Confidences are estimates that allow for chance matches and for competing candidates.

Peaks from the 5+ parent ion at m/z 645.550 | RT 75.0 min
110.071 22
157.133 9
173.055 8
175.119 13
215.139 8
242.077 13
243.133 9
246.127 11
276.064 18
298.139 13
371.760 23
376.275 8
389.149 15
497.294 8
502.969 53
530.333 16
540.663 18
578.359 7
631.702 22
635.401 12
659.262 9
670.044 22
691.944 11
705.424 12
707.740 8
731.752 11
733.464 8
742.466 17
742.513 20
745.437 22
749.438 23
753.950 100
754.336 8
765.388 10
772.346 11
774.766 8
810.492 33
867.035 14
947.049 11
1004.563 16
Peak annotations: {"173.055": "b2", "175.119": "y1", "215.139": "int. TL", "242.077": "b3-H2O", "243.133": "int. LE", "276.064": "int. DC(cam)", "371.760": "y4 2+", "389.149": "int. LDC(cam)", "502.969": "y11 3+", "540.663": "y12 3+", "578.359": "y13 3+", "631.702": "y14 3+", "659.262": "b8-H2O", "670.044": "y15 3+", "705.424": "y10 2+", "707.740": "y16 3+", "742.513": "y4", "745.437": "y11-NH3 2+", "753.950": "y11 2+", "772.346": "b9-H2O", "810.492": "y12 2+", "867.035": "y13 2+", "947.049": "y14 2+", "1004.563": "y15 2+"}
Best candidate: DGSASGTTLLEALDC(cam)ILPPTRPTDK(tmt)PLR (highly likely)
Monoisotopic mass: 3222.7121 Da | Matched intensity: 71% | Bonds covered: 10 of 27 | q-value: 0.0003 | Source protein: Elongation factor 1-alpha 1 (Eef1a1, P10126) | Stretches of unproven order: D1-G2, S3-A12, P19-D24, K25-L27

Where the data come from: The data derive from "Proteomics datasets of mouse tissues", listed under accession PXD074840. The sample comes from Mus musculus. Recorded for this sample: strain: C57BL/6N; sex: male and female mixed in TMT set. The sample was digested using trypsin. Instrument: Orbitrap Exploris 240 (fragmentation by HCD).